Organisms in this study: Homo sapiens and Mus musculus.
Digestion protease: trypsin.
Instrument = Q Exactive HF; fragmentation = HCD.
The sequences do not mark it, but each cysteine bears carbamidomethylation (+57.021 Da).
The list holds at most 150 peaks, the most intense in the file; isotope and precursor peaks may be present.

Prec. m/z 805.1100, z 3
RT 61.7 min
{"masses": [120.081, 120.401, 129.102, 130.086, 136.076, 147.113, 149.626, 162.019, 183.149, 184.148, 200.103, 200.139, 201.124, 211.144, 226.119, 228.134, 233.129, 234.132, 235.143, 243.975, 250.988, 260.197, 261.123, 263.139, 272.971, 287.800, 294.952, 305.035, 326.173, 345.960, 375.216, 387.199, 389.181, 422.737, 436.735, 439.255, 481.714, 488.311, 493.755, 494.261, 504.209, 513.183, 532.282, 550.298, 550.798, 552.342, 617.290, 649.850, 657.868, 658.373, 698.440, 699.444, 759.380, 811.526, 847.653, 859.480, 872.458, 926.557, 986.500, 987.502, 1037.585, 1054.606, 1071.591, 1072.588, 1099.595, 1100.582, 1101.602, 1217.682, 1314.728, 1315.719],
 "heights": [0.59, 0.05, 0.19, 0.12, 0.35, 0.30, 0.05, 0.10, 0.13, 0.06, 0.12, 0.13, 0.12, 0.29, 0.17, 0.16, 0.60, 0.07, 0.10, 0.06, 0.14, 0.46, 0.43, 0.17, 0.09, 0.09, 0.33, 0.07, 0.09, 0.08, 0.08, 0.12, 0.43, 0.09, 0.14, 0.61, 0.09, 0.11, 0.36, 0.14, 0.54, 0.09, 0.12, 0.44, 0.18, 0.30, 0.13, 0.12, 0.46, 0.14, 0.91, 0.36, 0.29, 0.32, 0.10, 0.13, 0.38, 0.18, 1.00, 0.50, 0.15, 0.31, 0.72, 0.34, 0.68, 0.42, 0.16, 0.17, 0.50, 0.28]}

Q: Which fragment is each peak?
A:
m/z 120.081: F immonium
m/z 129.102: y1-H2O
m/z 130.086: y1-NH3
m/z 136.076: Y immonium
m/z 147.113: y1
m/z 183.149: int. LP-CO
m/z 200.139: int. LN-CO
m/z 211.144: int. LP
m/z 226.119: int. PQ
m/z 228.134: int. LN
m/z 233.129: int. PY-CO
m/z 234.132: int. PY-CO isotope
m/z 260.197: y2
m/z 261.123: int. PY
m/z 326.173: int. DLP
m/z 387.199: b3
m/z 389.181: int. PYQ
m/z 436.735: b7++
m/z 439.255: int. DLPL
m/z 488.311: y4
m/z 493.755: b8++
m/z 494.261: b8++ isotope
m/z 504.209: int. PYQD
m/z 550.298: b9++
m/z 550.798: b9++ isotope
m/z 552.342: int. PLLDI
m/z 617.290: int. PYQDL
m/z 657.868: y11++
m/z 658.373: y11++ isotope
m/z 698.440: y6
m/z 699.444: y6 isotope
m/z 759.380: b6
m/z 811.526: y7
m/z 872.458: b7
m/z 926.557: y8
m/z 986.500: b8
m/z 987.502: b8 isotope
m/z 1037.585: y9-NH3
m/z 1054.606: y9
m/z 1071.591: a9
m/z 1072.588: a9 isotope
m/z 1099.595: b9
m/z 1217.682: y10
m/z 1314.728: y11
m/z 1315.719: y11 isotope

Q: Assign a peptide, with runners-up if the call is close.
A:
  TERPQFLNLPYQDLPLLDIK (99%)

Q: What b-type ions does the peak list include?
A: b3, b6, b7, b8 and b9.

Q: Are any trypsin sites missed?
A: There are none.

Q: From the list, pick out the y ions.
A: y1, y2, y4, y6, y7, y8, y9, y10 and y11.

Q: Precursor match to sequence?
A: Against the calculated m/z of 805.1090, the error is +1.2 ppm.